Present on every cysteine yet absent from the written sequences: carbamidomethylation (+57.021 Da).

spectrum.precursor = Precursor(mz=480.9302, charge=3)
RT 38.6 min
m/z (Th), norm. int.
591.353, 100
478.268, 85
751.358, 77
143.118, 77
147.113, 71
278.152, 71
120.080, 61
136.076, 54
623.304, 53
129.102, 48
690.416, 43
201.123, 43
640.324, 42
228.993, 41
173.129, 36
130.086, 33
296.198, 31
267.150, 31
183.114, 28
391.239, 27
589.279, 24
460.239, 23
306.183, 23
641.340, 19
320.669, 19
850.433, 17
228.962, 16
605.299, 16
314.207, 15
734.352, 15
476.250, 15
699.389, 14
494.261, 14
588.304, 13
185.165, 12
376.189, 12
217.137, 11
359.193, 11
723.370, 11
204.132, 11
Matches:
1) YK(+14.02)TSEQVLSLMK | 85%
2) none of these | 15%
Elemental formula: C64H109N15O20S | Theoretical neutral mass: 1439.7694 Da | Precursor mass error: -0.4 ppm | Matched intensity: 69% | Cleavages seen: 9 of 11 | Observed mass: 1439.769 Da | Residues the ladder does not order: Y1-K2, T3-S4
Fragment annotation: 129.102: y1-H2O; 130.086: y1-NH3; 136.076: immonium Y; 147.113: y1; 173.129: LS-CO internal; 183.114: LS-H2O internal; 201.123: LS internal; 278.152: y2; 296.198: LSL-H2O internal; 306.183: b2; 314.207: LSL internal; 376.189: b6 2+; 391.239: y3; 460.239: K(+14.02)TSE internal; 476.250: b4-H2O; 478.268: y4; 494.261: b4; 591.353: y5; 605.299: b5-H2O; 623.304: b5; 690.416: y6; 723.370: a6; 751.358: b6; 850.433: b7

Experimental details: Recorded for this sample: organism: Metallosphaera javensis and Candidatus Micrarchaeota ARM-1; material: whole cells; treatment: co-culture with symbiont ARM-1. Digest: trypsin. Tandem mass spectra were obtained on Orbitrap Exploris 480 by means of HCD fragmentation.